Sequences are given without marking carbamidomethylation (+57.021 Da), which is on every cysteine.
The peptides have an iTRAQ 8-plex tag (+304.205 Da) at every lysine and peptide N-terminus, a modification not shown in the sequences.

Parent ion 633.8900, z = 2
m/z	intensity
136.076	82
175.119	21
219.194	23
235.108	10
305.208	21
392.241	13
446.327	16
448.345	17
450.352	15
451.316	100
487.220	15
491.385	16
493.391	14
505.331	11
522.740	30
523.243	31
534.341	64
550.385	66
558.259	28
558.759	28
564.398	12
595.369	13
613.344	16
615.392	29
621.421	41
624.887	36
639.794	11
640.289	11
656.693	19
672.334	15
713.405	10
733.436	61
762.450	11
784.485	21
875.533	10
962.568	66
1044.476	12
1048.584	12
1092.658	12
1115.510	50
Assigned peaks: y1 +R (175.119) | y4 +VFL (534.341) | y6 +LD (762.450) | y7 +I (875.533) | b1 +S (392.241) | b2 +I (505.331) | b4 +LD (733.436) | b7 +VFL (1092.658) | parent-18^2 (624.887)
Peptide: SILDVFLR, 0.95
Modifications: only the fixed ones
Precursor error: +0.3 ppm
Backbone bonds with an ion: 4 of 7
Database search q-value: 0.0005
Protein match: AB hydrolase-1 domain-containing protein (PHATRDRAFT_48133, B7G635)
Taxon: Phaeodactylum tricornutum
Observed mass: 1265.765 Da
Residues whose order the peaks leave open: L3-D4, V5-L7

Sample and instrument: Species sampled: Phaeodactylum tricornutum. Recorded for this sample: material: cells. Proteins were proteolysed with trypsin. Instrument of acquisition: LTQ Orbitrap Velos.